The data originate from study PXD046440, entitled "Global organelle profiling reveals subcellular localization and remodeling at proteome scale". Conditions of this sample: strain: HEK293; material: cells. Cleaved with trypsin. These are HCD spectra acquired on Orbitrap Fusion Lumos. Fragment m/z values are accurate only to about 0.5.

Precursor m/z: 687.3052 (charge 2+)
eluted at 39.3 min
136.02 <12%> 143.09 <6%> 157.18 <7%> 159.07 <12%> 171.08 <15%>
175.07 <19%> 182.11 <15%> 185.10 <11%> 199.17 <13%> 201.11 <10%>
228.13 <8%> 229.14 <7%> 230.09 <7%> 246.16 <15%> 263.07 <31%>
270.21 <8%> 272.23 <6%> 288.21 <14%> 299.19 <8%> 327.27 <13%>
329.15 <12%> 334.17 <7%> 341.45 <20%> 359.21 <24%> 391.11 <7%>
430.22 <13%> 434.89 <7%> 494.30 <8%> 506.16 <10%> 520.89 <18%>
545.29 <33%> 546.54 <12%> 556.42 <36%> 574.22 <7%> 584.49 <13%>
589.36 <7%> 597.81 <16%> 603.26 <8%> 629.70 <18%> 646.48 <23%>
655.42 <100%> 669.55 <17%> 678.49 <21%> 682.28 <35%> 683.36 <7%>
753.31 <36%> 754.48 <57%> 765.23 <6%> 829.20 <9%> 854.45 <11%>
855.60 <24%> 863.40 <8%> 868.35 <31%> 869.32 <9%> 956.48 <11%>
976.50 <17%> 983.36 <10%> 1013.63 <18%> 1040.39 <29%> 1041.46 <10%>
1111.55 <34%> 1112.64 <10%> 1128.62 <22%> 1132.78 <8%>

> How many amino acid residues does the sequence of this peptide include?
11 residues long.

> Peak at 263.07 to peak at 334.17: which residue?
The gap is 71.10, which matches alanine (A), residue mass 71.04.

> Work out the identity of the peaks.
157.18 (y1-18); 159.07 (immonium W); 175.07 (y1); 263.07 (b2); 270.21 (y2-18); 288.21 (y2); 334.17 (b3); 359.21 (y3); 391.11 (b4); 434.89 (y6^2); 506.16 (b5); 520.89 (y8^2); 545.29 (y4); 556.42 (y9^2); 629.70 (y10^2); 678.49 (precursor-18^2); 682.28 (y5); 683.36 (y5 iso1); 829.20 (b7); 868.35 (y6); 869.32 (y6 iso1); 983.36 (y7); 1040.39 (y8); 1041.46 (y8 iso1); 1111.55 (y9); 1112.64 (y9 iso1)

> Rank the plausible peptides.
DM[Oxidation]AGDWHWALR (99%)

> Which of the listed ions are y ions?
y1, y2, y3, y4, y5, y6, y7, y8, y9 and y10.

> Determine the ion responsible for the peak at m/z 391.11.
mz=391.11; ion=b4; description=the first 4 residues (DMAG), charge 1+

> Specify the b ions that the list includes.
b2, b3, b4, b5 and b7.